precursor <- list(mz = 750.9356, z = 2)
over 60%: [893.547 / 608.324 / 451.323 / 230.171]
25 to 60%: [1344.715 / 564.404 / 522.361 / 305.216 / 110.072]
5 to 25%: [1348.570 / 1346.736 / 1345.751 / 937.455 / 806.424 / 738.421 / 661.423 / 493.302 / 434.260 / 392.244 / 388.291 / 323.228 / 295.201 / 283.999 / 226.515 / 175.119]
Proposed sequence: [TMTpro]-STDPTMIK[TMTpro] [0.99]
Modified residues: a TMTpro tag on the N-terminus and a TMTpro tag on K8
Chemical formula: C53[13C]14H115N11[15N]4O20S
Monoisotopic mass: 1499.8515 Da
Precursor mass error: +3.5 ppm
Share of listed intensity explained: 49%
Bonds covered: 6 of 7
Protein's organism: Mus musculus
Fragment assignments: 608.324 b3 | 451.323 y1 | 893.547 y5 | 305.216 cleaved tag | 564.404 y2 | 392.244 b1 | 937.455 b6 | 493.302 b2 | 806.424 b5

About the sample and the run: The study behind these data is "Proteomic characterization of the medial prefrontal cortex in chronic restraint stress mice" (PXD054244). Origin (species): Mus musculus. Conditions of this sample: material: medial prefrontal cortex. The peptides result from digestion with trypsin. The instrument used was Orbitrap Fusion Lumos.